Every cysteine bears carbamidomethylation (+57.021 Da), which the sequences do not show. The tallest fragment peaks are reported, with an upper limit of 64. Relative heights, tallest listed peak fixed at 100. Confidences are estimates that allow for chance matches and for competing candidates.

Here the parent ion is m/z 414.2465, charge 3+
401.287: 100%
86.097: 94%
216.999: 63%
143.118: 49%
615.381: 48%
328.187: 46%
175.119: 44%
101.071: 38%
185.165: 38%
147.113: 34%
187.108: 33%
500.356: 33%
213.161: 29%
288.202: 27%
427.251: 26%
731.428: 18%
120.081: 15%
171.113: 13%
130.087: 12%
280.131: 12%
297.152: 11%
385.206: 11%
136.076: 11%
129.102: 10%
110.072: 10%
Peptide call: LVDVAQDVIIR, 0.99
Mods: none | Elemental formula: C55H97N15O17 | Precursor error: -0.8 ppm | Intensity explained: 72% | Bond coverage: 8 of 10 | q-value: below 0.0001 | Source protein: DNA-directed RNA polymerase subunit beta' (rpoC, Q8DS47) | Observed mass: 1239.718 Da | Residues the ladder does not order: L1-V2, A5-Q6
Explained peaks: 86.10 = immonium L/I | 101.07 = immonium Q | 143.12 = internal VA-28 | 171.11 = internal VA | 175.12 = y1 | 185.17 = a2 | 213.16 = b2 | 288.20 = y2 | 328.19 = b3 | 385.21 = internal VDVA | 401.29 = y3 | 427.25 = b4 | 500.36 = y4 | 615.38 = y5

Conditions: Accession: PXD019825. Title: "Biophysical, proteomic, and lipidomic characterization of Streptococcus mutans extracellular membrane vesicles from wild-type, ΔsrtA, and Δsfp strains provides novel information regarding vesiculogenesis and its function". Origin (species): Streptococcus mutans serotype C. Recorded for this sample: material: cytoplasmic membrane; medium: Terleckyj defined medium; genotype: sfp deletion. The proteins were cleaved with trypsin. MS used: Q Exactive HF.